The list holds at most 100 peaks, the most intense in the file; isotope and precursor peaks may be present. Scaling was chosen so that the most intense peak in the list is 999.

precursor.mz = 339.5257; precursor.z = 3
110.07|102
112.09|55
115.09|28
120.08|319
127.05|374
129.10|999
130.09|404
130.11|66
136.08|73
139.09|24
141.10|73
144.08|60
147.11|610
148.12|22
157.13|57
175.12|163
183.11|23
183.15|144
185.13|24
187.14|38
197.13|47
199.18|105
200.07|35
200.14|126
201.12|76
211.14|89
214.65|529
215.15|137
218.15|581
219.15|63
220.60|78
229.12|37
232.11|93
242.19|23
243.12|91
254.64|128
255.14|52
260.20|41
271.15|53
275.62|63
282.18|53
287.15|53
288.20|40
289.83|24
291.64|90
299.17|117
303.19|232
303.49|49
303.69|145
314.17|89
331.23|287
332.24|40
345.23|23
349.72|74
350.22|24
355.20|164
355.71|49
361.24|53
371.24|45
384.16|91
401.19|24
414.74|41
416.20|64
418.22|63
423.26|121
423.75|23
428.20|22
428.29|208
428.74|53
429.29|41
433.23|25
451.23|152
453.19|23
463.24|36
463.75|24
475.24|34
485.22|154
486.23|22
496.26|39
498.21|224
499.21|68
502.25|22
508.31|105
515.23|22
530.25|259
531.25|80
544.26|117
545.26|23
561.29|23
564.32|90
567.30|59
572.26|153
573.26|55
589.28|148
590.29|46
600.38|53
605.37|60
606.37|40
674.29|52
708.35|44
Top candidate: [Carbamidomethyl]-NFRNPLAK [fairly high]
Calculated mass: 1015.5563 Da; Intensity explained: 51%; Bond coverage: 7 of 7; Protein: Alpha-enolase (ENO1, P06733); Species: Homo sapiens; Observed mass: 1015.555 Da; Residues whose order the peaks leave open: none
Peak identities: 112.09 (Imm-R-NH3); 120.08 (Imm-F); 129.10 (y1-H2O); 130.09 (y1-NH3); 130.11 (y1-H2O 13C); 144.08 (a1); 147.11 (y1); 148.12 (y1 13C); 200.14 (y2-H2O); 201.12 (y2-NH3); 214.65 (y4(2+)); 215.15 (y4(2+) 13C); 218.15 (y2); 219.15 (y2 13C); 229.12 (b3-H2O(2+)); 282.18 (int. PLA); 331.23 (y3); 332.24 (y3 13C); 349.72 (y6(2+)); 350.22 (y6(2+) 13C); 414.74 (y7-NH3(2+)); 418.22 (int. FRN); 423.26 (y7(2+)); 423.75 (y7(2+) 13C); 428.29 (y4); 429.29 (y4 13C); 475.24 (b3); 561.29 (a4); 572.26 (b4-NH3); 573.26 (b4-NH3 13C); 589.28 (b4); 590.29 (b4 13C)

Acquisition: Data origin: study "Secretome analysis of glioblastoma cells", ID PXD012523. Species of origin: Homo sapiens. Sample conditions: strain: LN308 glioblastoma cell line; material: conditioned medium (secretome); medium: serum-free DMEM; extract: ethanol-precipitated proteins, tryptic digest. Protease: trypsin. Fragment spectra were generated by HCD and measured on Q Exactive.